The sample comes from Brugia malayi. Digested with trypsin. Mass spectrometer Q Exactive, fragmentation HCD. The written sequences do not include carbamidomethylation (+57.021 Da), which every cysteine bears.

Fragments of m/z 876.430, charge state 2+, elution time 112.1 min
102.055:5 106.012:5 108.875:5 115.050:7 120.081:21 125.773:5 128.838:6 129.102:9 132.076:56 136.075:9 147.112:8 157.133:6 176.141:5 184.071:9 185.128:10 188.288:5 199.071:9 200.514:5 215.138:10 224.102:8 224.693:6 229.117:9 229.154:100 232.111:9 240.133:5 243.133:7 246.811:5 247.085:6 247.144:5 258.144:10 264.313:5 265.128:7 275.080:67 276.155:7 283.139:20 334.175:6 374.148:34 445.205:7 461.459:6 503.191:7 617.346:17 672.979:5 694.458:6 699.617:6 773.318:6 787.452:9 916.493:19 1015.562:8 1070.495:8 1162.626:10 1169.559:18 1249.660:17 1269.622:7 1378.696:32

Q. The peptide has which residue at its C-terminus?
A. The residue is lysine (K).

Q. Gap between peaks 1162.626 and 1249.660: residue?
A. A difference of 87.034 is observed; it matches serine (S), residue mass 87.032.

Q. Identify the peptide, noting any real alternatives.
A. NCVESFVEAVDLIEK
Estimated confidence: secure

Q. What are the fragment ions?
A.
b2 275.080
b3 374.148
y12 1378.696
immonium F 120.081
y8 916.493
y11 1249.660
y5 617.346
y2-H2O 258.144
y10 1162.626
y7 787.452
y1-H2O 129.102
y9 1015.562
y1 147.112
b4 503.191
y2 276.155
int. SFV 334.175
a2 247.085
immonium E 102.055

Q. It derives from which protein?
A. Haloacid dehalogenase-like hydrolase domain-containing protein 2 (Bm4901, A0A0H5S4Y8), residues 244 to 258.

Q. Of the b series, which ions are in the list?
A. b2, b3 and b4.